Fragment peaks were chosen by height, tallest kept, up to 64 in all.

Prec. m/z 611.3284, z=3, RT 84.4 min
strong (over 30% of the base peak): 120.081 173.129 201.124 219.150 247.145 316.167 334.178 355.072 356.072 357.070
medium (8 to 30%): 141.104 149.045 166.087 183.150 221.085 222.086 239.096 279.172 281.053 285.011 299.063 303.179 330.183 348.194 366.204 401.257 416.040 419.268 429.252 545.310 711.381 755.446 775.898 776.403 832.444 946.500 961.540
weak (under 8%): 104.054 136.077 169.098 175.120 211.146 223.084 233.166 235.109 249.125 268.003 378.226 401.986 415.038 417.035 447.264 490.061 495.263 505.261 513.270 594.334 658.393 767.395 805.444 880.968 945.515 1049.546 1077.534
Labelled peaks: {"104.05": "imm(M)", "141.10": "a2", "169.10": "b2", "175.12": "y1", "303.18": "y2", "378.23": "y6^2+", "545.31": "y4", "658.39": "y5", "711.38": "y12^2+", "755.45": "y6", "767.40": "y13-NH3^2+", "775.90": "y13^2+", "776.40": "y13^2+ isotope", "832.44": "y14^2+", "880.97": "y15^2+", "946.50": "b9", "1077.53": "b10"}
Best hit: APIEVLAETMPILEQR and a sodium ion in place of a proton (+21.982 Da), position not fixed by the fragments
Confidence in the match: weak

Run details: The analysed material came from Saccharomyces cerevisiae. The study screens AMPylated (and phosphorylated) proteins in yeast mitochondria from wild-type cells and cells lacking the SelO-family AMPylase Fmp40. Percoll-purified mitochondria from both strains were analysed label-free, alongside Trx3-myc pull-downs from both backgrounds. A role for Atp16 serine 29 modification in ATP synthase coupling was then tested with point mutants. Recorded for this sample: material: mitochondria; genotype: wild type; method: Orbitrap Exploris 480, DDA positive mode. The digest was prepared with trypsin. Method used for fragmentation: HCD.